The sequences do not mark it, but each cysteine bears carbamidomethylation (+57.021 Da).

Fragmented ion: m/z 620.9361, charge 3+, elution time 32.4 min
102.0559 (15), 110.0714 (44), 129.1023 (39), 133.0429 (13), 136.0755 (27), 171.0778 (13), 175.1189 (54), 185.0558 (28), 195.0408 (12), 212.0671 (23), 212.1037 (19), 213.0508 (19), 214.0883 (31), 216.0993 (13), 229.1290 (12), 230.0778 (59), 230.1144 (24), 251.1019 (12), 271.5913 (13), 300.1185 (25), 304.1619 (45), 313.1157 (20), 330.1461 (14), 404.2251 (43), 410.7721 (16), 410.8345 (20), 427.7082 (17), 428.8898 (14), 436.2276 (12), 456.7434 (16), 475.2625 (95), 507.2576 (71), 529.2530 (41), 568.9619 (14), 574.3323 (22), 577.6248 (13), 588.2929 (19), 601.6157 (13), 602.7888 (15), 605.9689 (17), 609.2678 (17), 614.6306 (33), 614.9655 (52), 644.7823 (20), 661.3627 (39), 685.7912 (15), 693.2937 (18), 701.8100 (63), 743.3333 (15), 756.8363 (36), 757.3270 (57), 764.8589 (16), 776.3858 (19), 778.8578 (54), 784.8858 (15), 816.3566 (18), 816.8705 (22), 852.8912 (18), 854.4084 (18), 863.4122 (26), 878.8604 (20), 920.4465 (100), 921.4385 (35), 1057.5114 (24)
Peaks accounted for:
  175.1189 y1+ +R
  404.2251 y4+ +SAA
  475.2625 y5+ +A
  574.3323 y6+ +V
  661.3627 y7+ +S
  776.3858 y8+ +D
  863.4122 y9+ +S
  920.4465 y10+ +G
  1057.5114 y11+ +H
  529.2530 y11++
  609.2678 y12++ +C
  644.7823 y13++ +A
  701.8100 y14++ +N
  816.3566 y16++ +TQ
  230.0778 b2+ +DN
  229.1290 y2-NH3+
  693.2937 y14-NH3++
  756.8363 y15-H2O++
  757.3270 y15-NH3++
  212.0671 b2-H2O+
  213.0508 b2-NH3+
  313.1157 b3-H2O+
  212.1037 int. TQ-H2O
  216.0993 int. NT
  230.1144 int. TQ
  110.0714 imm H
  133.0429 imm C(cam)
Candidate: DNTQNACHGSDSVASAAR
Reliability: 0.99
Formula: C70H113N27O31S | Calculated monoisotopic mass: 1859.7817 Da | Backbone bonds with an ion: 13 of 17 | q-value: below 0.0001

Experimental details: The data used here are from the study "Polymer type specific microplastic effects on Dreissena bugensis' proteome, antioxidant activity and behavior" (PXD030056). The material is from Dreissena rostriformis bugensis. Sample conditions: material: digestive gland. Protease for the digest: trypsin. Analysis was carried out on Q Exactive HF-X.